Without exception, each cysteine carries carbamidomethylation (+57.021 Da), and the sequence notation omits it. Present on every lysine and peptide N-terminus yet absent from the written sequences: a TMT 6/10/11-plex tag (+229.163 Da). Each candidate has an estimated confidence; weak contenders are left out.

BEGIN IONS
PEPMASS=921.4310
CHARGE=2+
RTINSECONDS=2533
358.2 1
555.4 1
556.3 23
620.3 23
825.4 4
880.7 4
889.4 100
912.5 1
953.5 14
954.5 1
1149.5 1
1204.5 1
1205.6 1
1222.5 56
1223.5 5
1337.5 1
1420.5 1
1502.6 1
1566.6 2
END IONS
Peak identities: 358.2 (b1); 620.3 (b3); 889.4 (b6); 953.5 (y8); 954.5 (y8 isotope); 1149.5 (b8); 1204.5 (y11-H2O); 1222.5 (y11); 1223.5 (y11 isotope); 1337.5 (y12); 1566.6 (b12)
Sequences that fit:
1. QM(ox)DPGDFINSSETR: 90%
Modified residues: oxidation on M2
Calculated monoisotopic mass: 1840.8464 Da
Bonds covered: 6 of 13
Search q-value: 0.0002

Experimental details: The sample is from Homo sapiens. Sample conditions: run type: fraction series; strain: Jurkat; material: cells; health: T-cell acute lymphoblastic leukemia cell line; time: 4 hours; tmt channels: vehicle (DMSO) x3, ALV1 1 µM, ALV2 1 µM; fraction: 5. Protease: trypsin. Spectra from Orbitrap Fusion Lumos, fragmentation method CID. Expect fragment mass errors of up to 0.5 m/z.